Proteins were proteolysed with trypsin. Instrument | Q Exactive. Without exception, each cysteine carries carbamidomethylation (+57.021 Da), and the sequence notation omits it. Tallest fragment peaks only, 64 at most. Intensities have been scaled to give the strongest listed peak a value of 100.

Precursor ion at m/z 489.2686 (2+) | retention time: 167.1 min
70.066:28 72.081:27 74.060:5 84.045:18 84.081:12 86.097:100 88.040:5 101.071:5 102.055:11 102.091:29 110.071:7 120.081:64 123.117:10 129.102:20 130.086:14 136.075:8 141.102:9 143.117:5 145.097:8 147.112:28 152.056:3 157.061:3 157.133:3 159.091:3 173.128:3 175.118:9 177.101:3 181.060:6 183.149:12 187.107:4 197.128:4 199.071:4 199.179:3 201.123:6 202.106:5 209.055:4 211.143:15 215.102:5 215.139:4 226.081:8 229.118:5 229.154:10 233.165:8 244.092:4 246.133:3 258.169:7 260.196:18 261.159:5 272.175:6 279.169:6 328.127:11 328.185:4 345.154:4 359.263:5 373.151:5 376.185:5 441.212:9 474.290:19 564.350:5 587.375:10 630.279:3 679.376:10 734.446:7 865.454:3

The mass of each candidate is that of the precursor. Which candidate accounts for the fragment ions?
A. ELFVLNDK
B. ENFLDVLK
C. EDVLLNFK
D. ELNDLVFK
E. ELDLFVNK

B
b and y ion matches: 2 for A, 7 for B, 2 for C, 1 for D and 2 for E.

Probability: 0.99
Ion assignments:
147.112,y1
260.196,y2
359.263,y3
474.290,y4
587.375,y5
734.446,y6
244.092,b2
129.102,y1-H2O
130.086,y1-NH3
226.081,b2-H2O
373.151,b3-H2O
102.055,a1
187.107,internal-DV-CO
201.123,internal-LD-CO
215.102,internal-DV
229.118,internal-LD
233.165,internal-FL-CO
261.159,internal-FL
328.185,internal-LDV
376.185,internal-FLD
72.081,Imm-V
84.045,Imm-E-H2O
84.081,Imm-K-NH3
86.097,Imm-L/I
88.040,Imm-D
120.081,Imm-F